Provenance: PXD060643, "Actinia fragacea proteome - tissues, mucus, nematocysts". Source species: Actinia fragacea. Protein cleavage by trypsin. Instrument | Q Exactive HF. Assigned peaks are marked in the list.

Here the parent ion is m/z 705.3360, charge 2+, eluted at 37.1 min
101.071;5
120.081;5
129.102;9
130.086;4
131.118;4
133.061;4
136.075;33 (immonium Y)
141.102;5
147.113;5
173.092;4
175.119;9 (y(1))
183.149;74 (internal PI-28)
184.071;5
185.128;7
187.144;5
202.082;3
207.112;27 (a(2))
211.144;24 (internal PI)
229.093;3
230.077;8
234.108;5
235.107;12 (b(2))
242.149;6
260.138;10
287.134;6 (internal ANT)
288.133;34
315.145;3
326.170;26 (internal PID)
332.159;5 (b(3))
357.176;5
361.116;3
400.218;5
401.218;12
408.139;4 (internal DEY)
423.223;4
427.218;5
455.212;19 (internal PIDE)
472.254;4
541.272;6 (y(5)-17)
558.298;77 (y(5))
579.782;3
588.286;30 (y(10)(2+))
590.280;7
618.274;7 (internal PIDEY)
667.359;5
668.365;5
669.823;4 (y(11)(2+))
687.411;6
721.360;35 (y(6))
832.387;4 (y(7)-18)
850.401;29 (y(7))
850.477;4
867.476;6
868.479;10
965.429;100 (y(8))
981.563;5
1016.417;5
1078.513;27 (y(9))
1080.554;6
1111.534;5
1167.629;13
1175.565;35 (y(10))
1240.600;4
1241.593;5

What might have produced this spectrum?
1. AYPIDEYPANTR: 0.99

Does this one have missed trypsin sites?
No missed sites.